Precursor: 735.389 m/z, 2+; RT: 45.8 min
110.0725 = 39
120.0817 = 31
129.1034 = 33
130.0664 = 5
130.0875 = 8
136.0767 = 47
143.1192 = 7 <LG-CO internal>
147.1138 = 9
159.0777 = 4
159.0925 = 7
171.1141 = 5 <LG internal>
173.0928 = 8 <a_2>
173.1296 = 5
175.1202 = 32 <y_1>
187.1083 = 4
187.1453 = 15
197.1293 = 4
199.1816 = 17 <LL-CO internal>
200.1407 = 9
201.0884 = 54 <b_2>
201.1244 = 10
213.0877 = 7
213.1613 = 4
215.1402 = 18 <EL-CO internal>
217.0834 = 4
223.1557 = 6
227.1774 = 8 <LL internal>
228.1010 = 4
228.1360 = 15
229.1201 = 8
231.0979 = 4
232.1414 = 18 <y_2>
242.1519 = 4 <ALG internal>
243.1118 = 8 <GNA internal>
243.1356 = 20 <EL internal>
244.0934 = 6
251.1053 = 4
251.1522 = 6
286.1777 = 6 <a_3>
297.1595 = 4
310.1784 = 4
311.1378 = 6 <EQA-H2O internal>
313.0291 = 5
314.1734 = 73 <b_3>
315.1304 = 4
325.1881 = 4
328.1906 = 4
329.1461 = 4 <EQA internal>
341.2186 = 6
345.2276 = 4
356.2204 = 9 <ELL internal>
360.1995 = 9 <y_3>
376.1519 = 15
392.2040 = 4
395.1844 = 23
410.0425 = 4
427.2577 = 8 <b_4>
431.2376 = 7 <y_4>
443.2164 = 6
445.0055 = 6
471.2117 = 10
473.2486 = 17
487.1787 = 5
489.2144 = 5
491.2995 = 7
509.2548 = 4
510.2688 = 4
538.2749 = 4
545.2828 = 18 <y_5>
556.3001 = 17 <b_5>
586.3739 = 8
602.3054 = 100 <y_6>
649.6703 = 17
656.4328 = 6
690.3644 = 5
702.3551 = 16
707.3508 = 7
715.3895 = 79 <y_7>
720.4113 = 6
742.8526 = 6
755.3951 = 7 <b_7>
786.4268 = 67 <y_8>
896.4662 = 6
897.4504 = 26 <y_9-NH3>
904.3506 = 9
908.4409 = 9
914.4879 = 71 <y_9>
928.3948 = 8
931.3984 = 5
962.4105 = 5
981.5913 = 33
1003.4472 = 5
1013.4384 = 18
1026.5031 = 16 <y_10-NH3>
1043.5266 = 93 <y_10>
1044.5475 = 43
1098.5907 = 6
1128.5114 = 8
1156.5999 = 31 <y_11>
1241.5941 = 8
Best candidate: AELLEQALGNAQGR
Assignment confidence: 99%
Close rivals: nothing close
Calculated monoisotopic mass: 1468.7634 Da; Backbone bonds with an ion: 12 of 13; Source protein: Angiomotin-like protein 2 (AMOTL2, Q9Y2J4); Residues: 455-468; Organism: Homo sapiens

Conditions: This one is from Homo sapiens. The protease used was trypsin. The experiment used HCD for fragmentation.